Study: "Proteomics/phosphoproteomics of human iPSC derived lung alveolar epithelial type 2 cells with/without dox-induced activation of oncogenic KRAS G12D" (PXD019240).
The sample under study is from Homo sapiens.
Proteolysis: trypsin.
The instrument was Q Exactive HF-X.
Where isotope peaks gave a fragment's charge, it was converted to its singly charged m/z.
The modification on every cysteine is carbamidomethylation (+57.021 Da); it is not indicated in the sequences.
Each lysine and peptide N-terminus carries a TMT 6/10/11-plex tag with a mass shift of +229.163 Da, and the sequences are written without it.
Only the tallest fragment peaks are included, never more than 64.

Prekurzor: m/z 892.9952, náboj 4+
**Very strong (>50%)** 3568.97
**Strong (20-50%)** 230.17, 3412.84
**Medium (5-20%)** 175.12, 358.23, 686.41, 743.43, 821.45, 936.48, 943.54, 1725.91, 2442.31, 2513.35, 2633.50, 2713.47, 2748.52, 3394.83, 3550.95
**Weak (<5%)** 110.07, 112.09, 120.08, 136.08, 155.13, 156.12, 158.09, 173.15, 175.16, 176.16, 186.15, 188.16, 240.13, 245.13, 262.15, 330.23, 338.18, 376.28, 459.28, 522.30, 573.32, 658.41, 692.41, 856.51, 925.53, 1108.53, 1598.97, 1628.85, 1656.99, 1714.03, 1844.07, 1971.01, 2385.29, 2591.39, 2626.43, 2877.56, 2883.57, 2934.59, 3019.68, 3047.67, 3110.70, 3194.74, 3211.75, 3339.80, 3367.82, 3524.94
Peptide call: QTGGLGISIAGGKGSTPYKGDDEGIFISR
ID confidence: very strong, 99%
Not ruled out: -
Chemical formula: C149[13C]12H261N38[15N]3O49
Calculated mass: 3567.9505 Da
Share of listed intensity explained: 78%
Bond coverage: 22 of 28
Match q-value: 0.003
Organism: Homo sapiens
Stretches of unproven order: G12-K13, G14-T16, Y18-K19, G20-D21
Fragment annotation:
- 112.09: imm. R-NH3
- 120.08: imm. F
- 136.08: imm. Y
- 158.09: y1-NH3
- 175.12: y1
- 230.17: cleaved tag
- 245.13: y2-NH3
- 262.15: y2
- 330.23: a1
- 358.23: b1
- 459.28: b2
- 522.30: y4
- 573.32: b4
- 658.41: a5
- 686.41: b5
- 692.41: y6
- 743.43: b6
- 821.45: y7
- 856.51: b7
- 925.53: b8-H2O
- 936.48: y8
- 943.54: b8
- 1108.53: y10
- 1598.97: b13
- 1628.85: y12
- 1725.91: y13
- 1844.07: b16
- 1971.01: y16
- 2385.29: y18
- 2442.31: y19
- 2513.35: y20
- 2626.43: y21
- 2633.50: b21
- 2713.47: y22
- 2748.52: b22
- 2877.56: b23
- 2883.57: y24
- 2934.59: b24
- 3019.68: a25
- 3047.67: b25
- 3110.70: y27
- 3194.74: b26
- 3211.75: y28
- 3568.97: precursor